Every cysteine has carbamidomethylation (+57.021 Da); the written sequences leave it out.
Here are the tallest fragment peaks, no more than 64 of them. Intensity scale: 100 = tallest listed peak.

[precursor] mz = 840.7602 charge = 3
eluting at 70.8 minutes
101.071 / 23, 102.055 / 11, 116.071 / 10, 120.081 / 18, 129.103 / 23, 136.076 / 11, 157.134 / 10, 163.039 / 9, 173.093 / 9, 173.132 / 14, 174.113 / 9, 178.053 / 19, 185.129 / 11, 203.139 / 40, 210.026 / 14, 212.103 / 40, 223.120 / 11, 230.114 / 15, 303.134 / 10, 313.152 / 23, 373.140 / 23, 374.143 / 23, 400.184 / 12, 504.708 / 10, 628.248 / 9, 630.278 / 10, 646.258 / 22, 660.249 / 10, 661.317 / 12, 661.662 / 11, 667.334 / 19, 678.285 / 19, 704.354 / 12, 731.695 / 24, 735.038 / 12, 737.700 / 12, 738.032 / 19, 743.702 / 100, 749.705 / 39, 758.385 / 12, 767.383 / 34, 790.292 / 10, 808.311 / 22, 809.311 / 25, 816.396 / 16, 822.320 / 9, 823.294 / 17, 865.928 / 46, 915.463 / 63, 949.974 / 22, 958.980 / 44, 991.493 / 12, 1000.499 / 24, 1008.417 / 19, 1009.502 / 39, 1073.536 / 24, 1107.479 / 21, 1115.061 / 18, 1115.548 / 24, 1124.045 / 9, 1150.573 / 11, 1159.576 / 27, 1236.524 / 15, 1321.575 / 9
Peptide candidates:
- ADDKEACFAVEGPKLVVSTQTALA | high, 99%
Modified residues: only the fixed ones
Chemical formula: C109H178N28O38S
Calculated monoisotopic mass: 2519.2578 Da
Explained intensity: 43%
Bonds covered: 13 of 23
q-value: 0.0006
Protein match: Albumin (ALB, P02769)
Species: Bos taurus
Precursor neutral mass: 2519.259 Da
Fragment ions:
203.139,y2
630.278,b6
790.292,b7
1008.417,b9
504.708,b9++
1107.479,b10
1236.524,b11
816.396,b15++
865.928,b16++
915.463,b17++
958.980,b18++
1009.502,b19++
1073.536,b20++
1124.045,b21++
1159.576,b22++
185.129,y2-H2O
949.974,b18-H2O++
1000.499,b19-H2O++
1115.061,b21-H2O++
1115.548,b21-NH3++
1150.573,b22-H2O++
101.071,imm(Q)
102.055,imm(E)
120.081,imm(F)

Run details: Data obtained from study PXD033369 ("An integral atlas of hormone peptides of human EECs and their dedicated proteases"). The sample was prepared from Homo sapiens. Lysates: urea lysis, methanol/chloroform peptide extraction; supernatants acidified. Reduction/alkylation, Oasis HLB SPE. Nano-LC C18 (Poroshell 50 cm), 95 min gradient, Orbitrap Exploris 480 DDA, stepped HCD. Sample conditions: genotype: CPE knockout. These peptides were analyzed without prior protease digestion. Spectrometer: Orbitrap Exploris 480.